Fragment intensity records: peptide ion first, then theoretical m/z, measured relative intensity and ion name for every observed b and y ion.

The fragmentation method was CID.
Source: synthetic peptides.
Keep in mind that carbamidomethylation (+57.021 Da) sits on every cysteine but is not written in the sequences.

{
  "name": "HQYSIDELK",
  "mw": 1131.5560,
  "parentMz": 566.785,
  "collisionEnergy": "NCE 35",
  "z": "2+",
  "peaks": [[260.197, 22, "y2"], [266.125, 23, "b2"], [315.156, 11, "b5++"], [389.239, 12, "y3"], [429.188, 6, "b3"], [498.256, 6, "y8++"], [504.266, 9, "y4"], [516.220, 2, "b4"], [617.350, 3, "y5"], [629.304, 4, "b5"], [704.383, 18, "y6"], [744.331, 27, "b6"], [867.446, 100, "y7"], [873.374, 46, "b7"], [986.458, 18, "b8"], [995.504, 37, "y8"]]
}

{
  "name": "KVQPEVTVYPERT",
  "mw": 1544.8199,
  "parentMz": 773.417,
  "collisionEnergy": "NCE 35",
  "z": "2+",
  "peaks": [[228.171, 2, "b2"], [276.167, 2, "y2"], [356.229, 9, "b3"], [502.262, 27, "y4"], [571.316, 3, "b10++"], [582.325, 3, "b5"], [595.806, 9, "y10++"], [635.838, 2, "b11++"], [659.836, 3, "y11++"], [665.325, 30, "y5"], [681.393, 8, "b6"], [709.370, 6, "y12++"], [713.888, 11, "b12++"], [764.394, 22, "y6"], [782.441, 2, "b7"], [865.441, 20, "y7"], [881.509, 10, "b8"], [964.510, 11, "y8"], [1044.572, 15, "b9"], [1093.552, 5, "y9"], [1190.605, 100, "y10"], [1270.668, 3, "b11"], [1318.664, 9, "y11"], [1417.732, 11, "y12"]]
}

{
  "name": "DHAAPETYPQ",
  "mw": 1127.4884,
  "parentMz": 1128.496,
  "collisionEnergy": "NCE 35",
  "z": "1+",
  "peaks": [[395.167, 4, "b4"], [621.263, 4, "b6"], [722.310, 6, "b7"], [734.336, 30, "y6"], [805.373, 7, "y7"], [876.410, 2, "y8"], [885.374, 100, "b8"], [982.427, 5, "b9"], [1013.469, 6, "y9"]]
}

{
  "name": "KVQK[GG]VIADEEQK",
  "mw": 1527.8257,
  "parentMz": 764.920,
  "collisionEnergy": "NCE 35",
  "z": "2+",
  "peaks": [[228.171, 3, "b2"], [275.171, 13, "y2"], [356.229, 5, "b3"], [404.214, 8, "y3"], [405.763, 3, "b6++"], [498.795, 4, "b8++"], [533.257, 85, "y4"], [563.317, 6, "b9++"], [587.309, 11, "y9++"], [598.367, 20, "b4"], [627.838, 12, "b10++"], [648.284, 46, "y5"], [651.338, 13, "y10++"], [691.867, 13, "b11++"], [697.436, 59, "b5"], [700.873, 49, "y11++"], [719.321, 100, "y6"], [810.520, 78, "b6"], [832.405, 87, "y7"], [881.557, 42, "b7"], [931.473, 46, "y8"], [996.584, 97, "b8"], [1125.626, 23, "b9"], [1173.611, 28, "y9"], [1254.669, 52, "b10"], [1301.670, 7, "y10"], [1382.727, 17, "b11"], [1400.738, 13, "y11"]]
}

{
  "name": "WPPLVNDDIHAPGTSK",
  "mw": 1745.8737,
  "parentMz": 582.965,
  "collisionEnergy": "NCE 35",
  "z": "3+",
  "peaks": [[284.139, 5, "b2"], [349.185, 4, "y7++"], [405.727, 17, "y8++"], [463.241, 3, "y9++"], [489.267, 16, "y5"], [520.754, 18, "y10++"], [560.304, 4, "y6"], [577.775, 9, "y11++"], [627.310, 4, "y12++"], [629.814, 1, "b11++"], [683.852, 1, "y13++"], [697.363, 1, "y7"], [732.378, 100, "y14++"], [780.904, 13, "y15++"], [937.441, 3, "b8"]]
}

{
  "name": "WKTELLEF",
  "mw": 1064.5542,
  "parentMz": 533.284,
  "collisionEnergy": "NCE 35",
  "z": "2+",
  "peaks": [[166.086, 30, "y1"], [295.129, 23, "y2"], [315.182, 11, "b2"], [386.224, 4, "b6++"], [408.213, 13, "y3"], [416.229, 17, "b3"], [440.245, 4, "y7++"], [450.745, 81, "b7++"], [521.297, 13, "y4"], [545.272, 6, "b4"], [650.340, 30, "y5"], [658.356, 19, "b5"], [751.387, 23, "y6"], [771.440, 81, "b6"], [879.482, 4, "y7"], [900.483, 100, "b7"]]
}

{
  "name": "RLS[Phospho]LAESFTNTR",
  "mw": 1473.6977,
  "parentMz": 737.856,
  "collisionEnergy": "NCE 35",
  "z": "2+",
  "peaks": [[270.192, 43, "b2"], [276.167, 6, "y2"], [363.182, 10, "y6++"], [390.210, 7, "y3"], [419.197, 6, "b7++"], [437.191, 5, "b3"], [463.222, 13, "y8++"], [491.257, 33, "y4"], [492.731, 23, "b8++"], [519.764, 2, "y9++"], [543.255, 1, "b9++"], [550.275, 38, "b4"], [603.264, 2, "y10++"], [621.312, 57, "b5"], [638.326, 25, "y5"], [650.800, 6, "b11++"], [659.806, 11, "y11++"], [725.358, 100, "y6"], [750.355, 35, "b6"], [837.387, 11, "b7"], [854.400, 70, "y7"], [925.437, 90, "y8"], [984.455, 5, "b8"], [1038.521, 96, "y9"], [1199.546, 6, "b10"], [1205.520, 57, "y10"], [1300.593, 2, "b11"], [1318.604, 2, "y11"]]
}

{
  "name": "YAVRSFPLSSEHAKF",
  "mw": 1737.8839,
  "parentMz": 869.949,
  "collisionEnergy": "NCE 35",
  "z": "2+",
  "peaks": [[294.181, 5, "y2"], [334.176, 1, "b3"], [365.218, 3, "y3"], [403.196, 2, "y7++"], [411.219, 2, "b7++"], [459.738, 1, "y8++"], [467.761, 2, "b8++"], [490.277, 5, "b4"], [502.277, 10, "y4"], [508.264, 3, "y9++"], [577.309, 3, "b5"], [625.314, 2, "y11++"], [631.320, 5, "y5"], [687.844, 66, "b12++"], [703.365, 4, "y12++"], [718.352, 7, "y6"], [723.362, 83, "b13++"], [724.378, 23, "b6"], [752.899, 5, "y13++"], [787.410, 100, "b14++"], [788.418, 65, "y14++"], [805.384, 14, "y7"], [821.430, 7, "b7"], [934.515, 13, "b8"], [1015.521, 16, "y9"], [1021.547, 9, "b9"], [1108.579, 6, "b10"], [1162.589, 2, "y10"], [1237.621, 48, "b11"], [1249.621, 4, "y11"], [1374.680, 19, "b12"], [1445.717, 18, "b13"]]
}

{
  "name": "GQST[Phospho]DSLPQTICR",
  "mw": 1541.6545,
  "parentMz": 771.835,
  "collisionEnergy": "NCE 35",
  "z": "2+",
  "peaks": [[273.119, 20, "b3"], [335.150, 100, "y2"], [387.700, 7, "y6++"], [444.242, 4, "y7++"], [448.234, 58, "y3"], [454.133, 16, "b4"], [487.758, 10, "y8++"], [545.271, 17, "y9++"], [549.281, 60, "y4"], [569.160, 48, "b5"], [635.779, 65, "y10++"], [656.192, 34, "b6"], [677.340, 41, "y5"], [679.294, 26, "y11++"], [743.324, 11, "y12++"], [774.393, 12, "y6"], [866.329, 5, "b8"], [887.477, 85, "y7"], [974.509, 79, "y8"], [994.388, 9, "b9"], [1089.536, 16, "y9"], [1095.435, 4, "b10"], [1208.520, 39, "b11"], [1270.550, 9, "y10"], [1357.582, 10, "y11"], [1368.550, 17, "b12"]]
}

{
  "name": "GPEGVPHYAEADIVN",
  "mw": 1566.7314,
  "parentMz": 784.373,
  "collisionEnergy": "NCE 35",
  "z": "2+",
  "peaks": [[232.129, 2, "y2"], [284.124, 2, "b3"], [337.666, 2, "b7++"], [341.146, 1, "b4"], [345.213, 2, "y3"], [440.214, 6, "b5"], [460.240, 2, "y4"], [519.238, 2, "b10++"], [531.277, 2, "y5"], [554.757, 2, "b11++"], [612.270, 14, "b12++"], [660.320, 11, "y6"], [668.812, 71, "b13++"], [674.326, 5, "b7"], [707.336, 3, "y13++"], [718.346, 100, "b14++"], [731.357, 8, "y7"], [755.862, 8, "y14++"], [837.389, 5, "b8"], [894.420, 2, "y8"], [908.426, 5, "b9"], [1037.469, 10, "b10"], [1108.506, 6, "b11"], [1128.532, 17, "y10"], [1223.533, 8, "b12"], [1284.622, 2, "y12"], [1336.617, 20, "b13"], [1435.685, 3, "b14"]]
}

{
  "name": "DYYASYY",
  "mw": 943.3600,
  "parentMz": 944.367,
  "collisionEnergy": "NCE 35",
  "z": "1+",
  "peaks": [[345.145, 2, "y2"], [432.177, 2, "y3"], [442.161, 15, "b3"], [503.214, 7, "y4"], [513.198, 20, "b4"], [600.230, 31, "b5"], [666.277, 13, "y5"], [763.293, 100, "b6"]]
}